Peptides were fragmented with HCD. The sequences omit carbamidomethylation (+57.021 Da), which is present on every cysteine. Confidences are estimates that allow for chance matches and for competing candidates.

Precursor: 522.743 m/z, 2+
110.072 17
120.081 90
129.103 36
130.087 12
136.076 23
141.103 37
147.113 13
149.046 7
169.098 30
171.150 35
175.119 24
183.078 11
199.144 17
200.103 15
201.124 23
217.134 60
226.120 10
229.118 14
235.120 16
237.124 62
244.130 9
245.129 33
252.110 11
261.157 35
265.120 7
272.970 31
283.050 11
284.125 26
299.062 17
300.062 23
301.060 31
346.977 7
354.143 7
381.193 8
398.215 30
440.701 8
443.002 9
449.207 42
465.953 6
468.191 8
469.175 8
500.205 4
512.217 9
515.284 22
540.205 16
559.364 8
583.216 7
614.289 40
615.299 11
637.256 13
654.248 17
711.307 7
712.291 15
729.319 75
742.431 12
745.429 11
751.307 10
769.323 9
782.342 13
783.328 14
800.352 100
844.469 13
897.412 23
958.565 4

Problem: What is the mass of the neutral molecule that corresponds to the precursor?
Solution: 1043.471 Da [(m/z − 1.00728) × 2].

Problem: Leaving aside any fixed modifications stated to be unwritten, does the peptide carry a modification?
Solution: No, none.

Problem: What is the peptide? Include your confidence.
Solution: FPADSEHNK (prob. 99%)

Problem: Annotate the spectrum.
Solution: y7 800.352, imm(F) 120.081, y6 729.319, a2 217.134, y8^2 449.207, y5 614.289, int(PA-CO) 141.103, y1-H2O 129.103, y2 261.157, b2 245.129, y3 398.215, int(PA) 169.098, int(PAD) 284.125, y8 897.412, imm(H) 110.072, y6-NH3 712.291, y7-NH3 783.328, y1 147.113, y7-H2O 782.342, int(PADSEH) 637.256, y1-NH3 130.087, int(HN) 252.110, y2-NH3 244.130, y8-NH3^2 440.701, y3-NH3 381.193, y6-H2O 711.307, int(SEH) 354.143

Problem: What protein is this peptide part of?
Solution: Mitogen-activated protein kinase 8 (MAPK8, P45983), residues 280 to 288 (shared; other genes: 1).